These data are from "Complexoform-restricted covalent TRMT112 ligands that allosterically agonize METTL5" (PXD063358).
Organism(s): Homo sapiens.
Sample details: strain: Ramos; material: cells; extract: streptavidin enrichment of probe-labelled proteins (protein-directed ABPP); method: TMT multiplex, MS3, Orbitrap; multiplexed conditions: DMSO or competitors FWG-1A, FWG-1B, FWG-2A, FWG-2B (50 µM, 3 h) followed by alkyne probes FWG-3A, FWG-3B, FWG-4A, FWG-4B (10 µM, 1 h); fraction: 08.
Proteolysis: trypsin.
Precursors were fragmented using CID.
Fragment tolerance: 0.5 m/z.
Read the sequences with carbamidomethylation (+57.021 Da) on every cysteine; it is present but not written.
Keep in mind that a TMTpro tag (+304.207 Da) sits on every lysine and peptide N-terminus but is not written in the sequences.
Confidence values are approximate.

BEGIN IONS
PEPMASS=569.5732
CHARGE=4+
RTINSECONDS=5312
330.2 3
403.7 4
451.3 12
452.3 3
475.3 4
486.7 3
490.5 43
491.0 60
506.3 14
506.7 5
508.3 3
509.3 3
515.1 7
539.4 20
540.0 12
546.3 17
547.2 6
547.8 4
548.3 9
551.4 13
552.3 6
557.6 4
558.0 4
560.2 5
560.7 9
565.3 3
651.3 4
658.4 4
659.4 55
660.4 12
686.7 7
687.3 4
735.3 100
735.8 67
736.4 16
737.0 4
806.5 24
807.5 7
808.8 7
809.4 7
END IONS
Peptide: VAALFPALRPGGFQAHYR, probability 90%
Monoisotopic mass: 2274.2710 Da
Share of listed intensity explained: 48%
Cleavages seen: 2 of 17
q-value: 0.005
Species: Homo sapiens
Ion assignments: 491.0 y13^3; 540.0 y14^3; 546.3 y4 or b3; 659.4 b4; 660.4 b4 iso1; 735.3 y13^2; 806.5 b5; 807.5 b5 iso1